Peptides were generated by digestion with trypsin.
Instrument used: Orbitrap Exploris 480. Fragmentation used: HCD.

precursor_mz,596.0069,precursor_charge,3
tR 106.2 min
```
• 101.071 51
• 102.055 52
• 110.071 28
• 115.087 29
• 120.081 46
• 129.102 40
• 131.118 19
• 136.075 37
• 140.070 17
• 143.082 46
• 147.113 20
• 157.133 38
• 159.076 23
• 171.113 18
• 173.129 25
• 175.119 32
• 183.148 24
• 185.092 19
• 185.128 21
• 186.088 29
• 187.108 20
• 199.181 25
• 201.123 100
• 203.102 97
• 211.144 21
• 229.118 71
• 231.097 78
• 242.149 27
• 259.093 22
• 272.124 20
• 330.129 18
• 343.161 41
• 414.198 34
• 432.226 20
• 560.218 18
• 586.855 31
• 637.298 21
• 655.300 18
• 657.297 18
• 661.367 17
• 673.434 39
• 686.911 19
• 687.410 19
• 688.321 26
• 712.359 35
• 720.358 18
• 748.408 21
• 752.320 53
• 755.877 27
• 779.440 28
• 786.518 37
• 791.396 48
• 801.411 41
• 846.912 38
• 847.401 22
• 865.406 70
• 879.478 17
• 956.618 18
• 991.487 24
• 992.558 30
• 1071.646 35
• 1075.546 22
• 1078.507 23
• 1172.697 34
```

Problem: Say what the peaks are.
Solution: 175.119 y1+ +R, 673.434 y6+, 786.518 y7+ +L, 956.618 y9+ +GI, 1071.646 y10+ +N(+0.98), 1172.697 y11+ +T, 586.855 y11++, 686.911 y13++ +SL, 229.118 b2+ +VE, 343.161 b3+ +N, 414.198 b4+ +A, 201.123 a2+, 102.055 imm(E), 687.410 y13++ iso1

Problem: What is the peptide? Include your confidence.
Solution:
1. VENASLTN(+0.98)GILSVALKR: 99%

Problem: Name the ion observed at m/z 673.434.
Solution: m/z: 673.434 | Ion: y6+ | Description: the last 6 residues (SVALKR), charge 1+